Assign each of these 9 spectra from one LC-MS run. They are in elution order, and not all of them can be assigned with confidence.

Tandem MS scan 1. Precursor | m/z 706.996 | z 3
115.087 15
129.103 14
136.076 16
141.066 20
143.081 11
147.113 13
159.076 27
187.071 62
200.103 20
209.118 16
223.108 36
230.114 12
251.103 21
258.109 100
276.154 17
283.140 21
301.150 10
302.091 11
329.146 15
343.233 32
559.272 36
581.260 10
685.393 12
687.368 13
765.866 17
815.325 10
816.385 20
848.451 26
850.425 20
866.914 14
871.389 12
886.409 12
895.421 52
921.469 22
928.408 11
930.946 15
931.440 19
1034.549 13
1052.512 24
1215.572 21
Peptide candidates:
  ADAAGTTSDLYMAYKGPEEK selected as M+1 (99%)
Fragment matches: internal AA-CO (115.09) | y1-H2O+ (129.10) | immonium Y (136.08) | internal AA (143.08) | y1+ (147.11) | a2+ (159.08) | b2+ (187.07) | internal AAG (200.10) | a3+ (230.11) | b3+ (258.11) | y2+ (276.15) | a4+ (301.15) | b4+ (329.15) | y5+ (559.27) | y6+ (687.37) | y13++ (765.87) | y14++ (816.39) | y7+ (850.43) | y15++ (866.91) | y16-H2O++ (886.41) | y16++ (895.42) | y8+ (921.47) | y17++ (930.95) | y9+ (1052.51) | y10+ (1215.57)

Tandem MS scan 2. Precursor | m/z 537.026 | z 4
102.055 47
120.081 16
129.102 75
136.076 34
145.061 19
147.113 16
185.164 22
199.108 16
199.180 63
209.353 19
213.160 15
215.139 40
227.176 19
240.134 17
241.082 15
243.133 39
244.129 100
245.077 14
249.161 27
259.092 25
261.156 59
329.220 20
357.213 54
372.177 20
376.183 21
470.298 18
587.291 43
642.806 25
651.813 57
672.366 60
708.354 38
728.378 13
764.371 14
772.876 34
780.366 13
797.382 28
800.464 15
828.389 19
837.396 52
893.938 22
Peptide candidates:
  SGVIIEEIEDEEKPAKDNK selected as M+2 (99%)
Fragment matches: immonium E (102.06) | y1-H2O+ (129.10) | b2+ (145.06) | y1+ (147.11) | internal VI-CO (185.16) | internal II-CO (199.18) | internal VI (213.16) | internal IE-CO (215.14) | internal II (227.18) | internal EE-H2O (241.08) | internal IE (243.13) | b3+ (244.13) | internal ED (245.08) | internal EE (259.09) | y2+ (261.16) | a4+ (329.22) | b4+ (357.21) | internal IEE (372.18) | y3+ (376.18) | b5+ (470.30) | y10++ (587.29) | y11-H2O++ (642.81) | y11++ (651.81) | y6+ (672.37) | y12++ (708.35) | b7+ (728.38) | y13++ (772.88) | y7+ (800.46) | y14-H2O++ (828.39) | y14++ (837.40) | y15++ (893.94)

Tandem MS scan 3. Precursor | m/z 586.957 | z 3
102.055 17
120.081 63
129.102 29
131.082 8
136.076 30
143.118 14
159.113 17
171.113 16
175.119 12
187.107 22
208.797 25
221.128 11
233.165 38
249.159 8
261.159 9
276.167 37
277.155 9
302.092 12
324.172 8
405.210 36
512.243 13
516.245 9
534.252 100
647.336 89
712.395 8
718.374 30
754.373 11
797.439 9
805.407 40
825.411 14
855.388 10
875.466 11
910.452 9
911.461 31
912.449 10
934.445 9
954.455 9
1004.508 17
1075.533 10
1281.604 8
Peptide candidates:
  VSYKEFAESALEETR (99%)
Fragment matches: immonium E (102.06) | immonium F (120.08) | immonium Y (136.08) | a2+ (159.11) | y1+ (175.12) | b2+ (187.11) | y2+ (276.17) | y5++ (324.17) | y3+ (405.21) | b9-H2O++ (512.24) | y4-H2O+ (516.25) | y4+ (534.25) | y5+ (647.34) | y6+ (718.37) | b6+ (754.37) | y7+ (805.41) | b7+ (825.41) | y8+ (934.45) | b8+ (954.46) | y11+ (1281.60)

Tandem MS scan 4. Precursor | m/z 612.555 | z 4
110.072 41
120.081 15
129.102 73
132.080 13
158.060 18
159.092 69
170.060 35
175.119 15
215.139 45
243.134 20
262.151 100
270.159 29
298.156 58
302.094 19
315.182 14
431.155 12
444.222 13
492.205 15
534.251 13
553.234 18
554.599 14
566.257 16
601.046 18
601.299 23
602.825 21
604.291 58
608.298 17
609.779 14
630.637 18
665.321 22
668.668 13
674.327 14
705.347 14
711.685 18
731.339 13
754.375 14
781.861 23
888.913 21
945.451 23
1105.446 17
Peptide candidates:
  WKEILDVTDKITFNNHDDSR selected as M+1 (99%)
Fragment matches: immonium H (110.07) | immonium F (120.08) | immonium W (159.09) | y1+ (175.12) | internal IT (215.14) | internal EI (243.13) | y2+ (262.15) | b2-NH3+ (298.16) | b2+ (315.18) | b3+ (444.22) | y4+ (492.21) | y9++ (553.23) | y14+++ (554.60) | y10++ (609.78) | y16+++ (630.64) | y11-NH3++ (665.32) | y12++ (731.34) | y13++ (781.86) | y15++ (888.91) | y16++ (945.45)

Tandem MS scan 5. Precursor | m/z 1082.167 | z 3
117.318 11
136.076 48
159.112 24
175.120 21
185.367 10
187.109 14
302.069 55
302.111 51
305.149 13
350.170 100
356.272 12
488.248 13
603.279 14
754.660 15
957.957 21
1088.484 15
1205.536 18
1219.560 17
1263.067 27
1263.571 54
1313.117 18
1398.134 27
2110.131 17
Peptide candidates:
  SVYVGNVDYAC[Carbamidomethyl]TPEEVQLHFQTC[Carbamidomethyl]GTVNR selected as M+1 (90%)
Fragment matches: immonium Y (136.08) | a2+ (159.11) | y1+ (175.12) | b2+ (187.11) | b3+ (350.17) | b5-H2O+ (488.25) | b6-NH3+ (603.28) | y16++ (957.96) | y18++ (1088.48) | y20++ (1205.54) | y10+ (1219.56) | y21++ (1263.07) | y21++ 13C (1263.57) | y24++ (1398.13)

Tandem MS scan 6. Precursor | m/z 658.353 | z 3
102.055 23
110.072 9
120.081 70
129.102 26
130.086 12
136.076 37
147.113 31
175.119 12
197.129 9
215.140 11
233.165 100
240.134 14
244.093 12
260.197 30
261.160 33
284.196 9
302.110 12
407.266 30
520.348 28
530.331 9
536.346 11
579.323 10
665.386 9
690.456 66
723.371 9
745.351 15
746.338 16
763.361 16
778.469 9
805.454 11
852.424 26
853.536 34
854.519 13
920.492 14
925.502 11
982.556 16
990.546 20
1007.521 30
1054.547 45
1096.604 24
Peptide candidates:
  QKTFEEINEYGILFLK selected as M+1 (99%)
Fragment matches: immonium E (102.06) | b2-H2O++ (120.08) | y1-H2O+ (129.10) | y1-NH3+ (130.09) | immonium Y (136.08) | y1+ (147.11) | internal LF-CO (233.17) | b2-NH3+ (240.13) | internal NE (244.09) | y2+ (260.20) | internal LF (261.16) | internal GIL (284.20) | y3+ (407.27) | y4+ (520.35) | y6+ (690.46) | b6-H2O+ (745.35) | b6-NH3+ (746.34) | b6+ (763.36) | y8+ (982.56) | y9+ (1096.60)

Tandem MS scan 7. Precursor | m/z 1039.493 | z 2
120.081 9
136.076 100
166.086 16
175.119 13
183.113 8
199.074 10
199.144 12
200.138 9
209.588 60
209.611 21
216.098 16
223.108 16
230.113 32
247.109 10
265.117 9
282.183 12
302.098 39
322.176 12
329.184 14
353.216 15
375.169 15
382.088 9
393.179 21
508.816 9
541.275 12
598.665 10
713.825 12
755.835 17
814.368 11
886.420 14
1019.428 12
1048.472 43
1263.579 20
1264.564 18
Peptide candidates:
  APIAMQSDAYSQYTQVVGF selected as M+2 (90%)
Fragment matches: immonium F (120.08) | immonium Y (136.08) | y1+ (166.09) | y2+ (223.11) | b3+ (282.18) | y3+ (322.18) | b4+ (353.22) | internal QYT-H2O (375.17) | internal QYT (393.18) | b8+ (814.37) | b10+ (1048.47) | b12+ (1263.58)

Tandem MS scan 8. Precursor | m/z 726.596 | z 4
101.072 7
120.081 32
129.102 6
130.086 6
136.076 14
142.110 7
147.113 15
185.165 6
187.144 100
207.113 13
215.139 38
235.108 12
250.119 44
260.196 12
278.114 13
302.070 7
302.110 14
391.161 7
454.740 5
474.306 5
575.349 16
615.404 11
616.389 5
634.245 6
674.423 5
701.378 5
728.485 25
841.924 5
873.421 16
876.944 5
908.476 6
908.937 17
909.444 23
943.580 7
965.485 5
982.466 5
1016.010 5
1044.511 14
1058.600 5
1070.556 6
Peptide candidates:
  NYFDQFGTIADVVVM[Oxidation]YDHNTQRPR selected as M+1 (90%)
Fragment matches: immonium Q (101.07) | immonium F (120.08) | immonium Y (136.08) | a2+ (250.12) | b2+ (278.11) | internal FDQ (391.16) | y7++ (454.74) | y14++ (873.42) | y15-CH4SO++ (876.94) | y7+ (908.48) | y15++ (908.94) | y15++ 13C (909.44) | y16++ (965.49) | y17++ (1016.01) | y18++ (1044.51)

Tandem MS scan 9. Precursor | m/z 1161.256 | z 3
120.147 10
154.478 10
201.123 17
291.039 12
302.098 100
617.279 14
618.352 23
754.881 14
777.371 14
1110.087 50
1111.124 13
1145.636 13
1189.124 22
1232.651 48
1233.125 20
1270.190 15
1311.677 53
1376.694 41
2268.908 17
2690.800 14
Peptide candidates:
  DLESTALESASSAPELSSDEIIPLLNQNQRPR selected as M+1 (60%)
Fragment matches: a2+ (201.12) | b6+ (617.28) | y10++ (618.35) | y19++ (1110.09) | y21++ (1189.12) | y22++ (1232.65) | y24++ (1311.68)

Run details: The material is from Arabidopsis thaliana. Conditions of this sample: strain: Columbia-0; genotype: wild type. Digestion enzyme: trypsin. Spectra were recorded on Q Exactive HF using HCD fragmentation.